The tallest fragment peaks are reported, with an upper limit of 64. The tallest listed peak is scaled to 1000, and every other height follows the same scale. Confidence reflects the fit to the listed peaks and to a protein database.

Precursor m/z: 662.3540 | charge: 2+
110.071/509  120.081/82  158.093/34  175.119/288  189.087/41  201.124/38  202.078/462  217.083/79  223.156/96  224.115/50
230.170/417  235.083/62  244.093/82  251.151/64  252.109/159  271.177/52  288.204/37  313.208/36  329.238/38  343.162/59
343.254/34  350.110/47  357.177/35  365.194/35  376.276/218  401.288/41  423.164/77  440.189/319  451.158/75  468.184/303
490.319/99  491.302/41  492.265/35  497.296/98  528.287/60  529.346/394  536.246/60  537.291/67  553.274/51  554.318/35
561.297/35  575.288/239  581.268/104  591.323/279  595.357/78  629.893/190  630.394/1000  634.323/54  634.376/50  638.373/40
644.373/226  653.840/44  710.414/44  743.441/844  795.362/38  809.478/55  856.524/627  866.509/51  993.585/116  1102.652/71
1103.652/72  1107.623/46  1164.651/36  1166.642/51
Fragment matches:
175.119	y1
288.204	y2
401.288	y3
529.346	y4
644.373	y5
743.441	y6
856.524	y7
993.585	y8
497.296	y8++
1107.623	y9
554.318	y9++
217.083	b2
468.184	b4
581.268	b5
795.362	b7
158.093	y1-NH3
271.177	y2-NH3
451.158	b4-NH3
189.087	a2
440.189	a4
553.274	a5
653.840	precursor-NH3++
223.156	internal HI-CO
224.115	internal NH-CO
244.093	internal DQ
251.151	internal HI
252.109	internal NH
343.162	internal VDQ
357.177	internal DQL
365.194	internal NHI
110.071	immonium H
Peptide: TDNHIVDQLIR (99%)
Elemental formula: C56H94N18O19; Monoisotopic mass: 1322.6943 Da; Cleavages seen: 9 of 10; Stretches of unproven order: T1-D2

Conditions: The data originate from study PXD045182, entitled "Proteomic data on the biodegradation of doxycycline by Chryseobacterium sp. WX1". The sample was obtained from Chryseobacterium sp. P567. Conditions of this sample: strain: WX1; material: cells; time: 24 h; medium: doxycycline degradation medium. Digestion enzyme: trypsin. Data were collected with HCD fragmentation on Orbitrap Exploris 480.